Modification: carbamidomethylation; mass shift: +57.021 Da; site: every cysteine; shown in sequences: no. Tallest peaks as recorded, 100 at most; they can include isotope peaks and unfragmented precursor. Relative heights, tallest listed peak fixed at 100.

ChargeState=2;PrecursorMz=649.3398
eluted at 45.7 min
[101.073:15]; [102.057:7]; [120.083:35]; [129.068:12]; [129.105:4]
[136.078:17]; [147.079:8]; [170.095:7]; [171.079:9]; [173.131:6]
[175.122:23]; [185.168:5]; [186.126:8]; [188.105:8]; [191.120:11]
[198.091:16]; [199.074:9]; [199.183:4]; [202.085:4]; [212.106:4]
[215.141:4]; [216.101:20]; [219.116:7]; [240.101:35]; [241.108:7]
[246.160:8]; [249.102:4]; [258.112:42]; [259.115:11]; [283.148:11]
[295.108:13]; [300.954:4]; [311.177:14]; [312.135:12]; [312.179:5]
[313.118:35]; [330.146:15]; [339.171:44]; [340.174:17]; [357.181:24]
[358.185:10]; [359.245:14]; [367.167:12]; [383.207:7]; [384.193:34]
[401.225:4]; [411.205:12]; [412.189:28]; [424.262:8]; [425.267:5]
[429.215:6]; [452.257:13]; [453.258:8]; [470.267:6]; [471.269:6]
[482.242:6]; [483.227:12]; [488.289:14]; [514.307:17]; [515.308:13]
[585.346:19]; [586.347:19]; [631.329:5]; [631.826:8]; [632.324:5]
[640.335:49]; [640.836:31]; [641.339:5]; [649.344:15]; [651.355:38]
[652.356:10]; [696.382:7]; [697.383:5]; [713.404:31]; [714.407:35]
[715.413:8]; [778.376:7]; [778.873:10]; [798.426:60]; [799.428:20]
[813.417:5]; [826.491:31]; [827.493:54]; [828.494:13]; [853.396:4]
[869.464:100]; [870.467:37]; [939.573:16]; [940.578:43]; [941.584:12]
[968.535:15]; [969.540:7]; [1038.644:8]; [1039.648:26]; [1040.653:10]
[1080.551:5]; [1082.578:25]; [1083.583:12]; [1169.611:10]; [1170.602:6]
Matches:
1) QSNVAFYEIAR: 0.99
Mods: none | Theoretical neutral mass: 1296.6463 Da | Error: +14.5 ppm | Backbone bonds with an ion: 10 of 10 | Protein match: Phenylalanine--tRNA ligase beta subunit (pheT, A0A1D2L887) | Location: 574-584 | Species: Brochothrix thermosphacta | Order not fixed by the main ion series: none
Matched peaks:
101.073  a1
102.057  immonium E
120.083  immonium F
136.078  immonium Y
175.122  y1
188.105  a2
191.120  int. AF-CO
198.091  b2-H2O
199.074  b2-NH3
202.085  int. SN
216.101  b2
219.116  int. AF
246.160  y2
312.135  b3-H2O
313.118  b3-NH3
330.146  b3
359.245  y3
411.205  b4-H2O
412.189  b4-NH3
429.215  b4
482.242  b5-H2O
483.227  b5-NH3
488.289  y4
640.335  prec-H2O²⁺
640.836  prec-H2O²⁺ iso1
641.339  prec-H2O²⁺ iso2
651.355  y5
652.356  y5 iso1
798.426  y6
799.428  y6 iso1
869.464  y7
870.467  y7 iso1
968.535  y8
969.540  y8 iso1
1082.578  y9
1083.583  y9 iso1
1169.611  y10

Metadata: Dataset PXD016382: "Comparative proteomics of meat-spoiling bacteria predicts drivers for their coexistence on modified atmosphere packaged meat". Sample details: material: bacterial cells; medium: meat simulation medium; time: exponential growth phase. Cleavage enzyme: trypsin. Spectra were recorded on Q Exactive HF-X using HCD fragmentation.